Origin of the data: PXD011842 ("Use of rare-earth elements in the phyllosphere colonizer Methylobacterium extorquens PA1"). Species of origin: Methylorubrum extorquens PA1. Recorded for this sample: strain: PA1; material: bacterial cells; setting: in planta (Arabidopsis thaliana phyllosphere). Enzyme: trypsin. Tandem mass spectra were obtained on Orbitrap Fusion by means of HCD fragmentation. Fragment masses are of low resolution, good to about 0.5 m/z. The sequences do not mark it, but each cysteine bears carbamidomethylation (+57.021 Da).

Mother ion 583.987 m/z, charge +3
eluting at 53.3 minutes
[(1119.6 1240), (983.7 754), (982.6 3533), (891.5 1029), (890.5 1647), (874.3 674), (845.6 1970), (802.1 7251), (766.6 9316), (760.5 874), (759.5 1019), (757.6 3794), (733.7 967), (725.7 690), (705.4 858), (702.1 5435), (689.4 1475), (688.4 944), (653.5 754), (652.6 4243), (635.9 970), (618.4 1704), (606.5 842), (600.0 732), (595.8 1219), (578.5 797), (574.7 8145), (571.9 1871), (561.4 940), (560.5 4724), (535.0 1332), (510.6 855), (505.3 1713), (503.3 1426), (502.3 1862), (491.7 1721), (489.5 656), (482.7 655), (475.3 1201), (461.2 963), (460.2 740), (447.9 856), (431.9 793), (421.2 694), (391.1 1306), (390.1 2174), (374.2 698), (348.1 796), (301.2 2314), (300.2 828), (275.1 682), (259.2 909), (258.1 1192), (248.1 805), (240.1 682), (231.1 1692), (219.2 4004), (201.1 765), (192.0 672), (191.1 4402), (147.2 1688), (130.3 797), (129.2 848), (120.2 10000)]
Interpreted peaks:
120.2: F immonium
129.2: y1-18
147.2: y1
191.1: a2
201.1: b2-18
219.2: b2
301.2: y3
348.1: b3
374.2: y10^3
491.7: y9^2
510.6: b9^2
560.5: y10^2
561.4: y5
618.4: y6
652.6: y12^2
702.1: y13^2
725.7: b13^2
757.6: y14-18^2
766.6: y14^2
802.1: y15^2
845.6: y8
982.6: y9
983.7: y9 iso1
1119.6: y10
Interpretation: FAEVLAHHNIGFIGPK (99%)
Molecular formula: C83H124N22O20
Explained intensity: 60%
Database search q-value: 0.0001
Organism: Methylorubrum extorquens
Observed mass: 1748.939 Da
Stretches of unproven order: L5-A6, F12-I13, G14-P15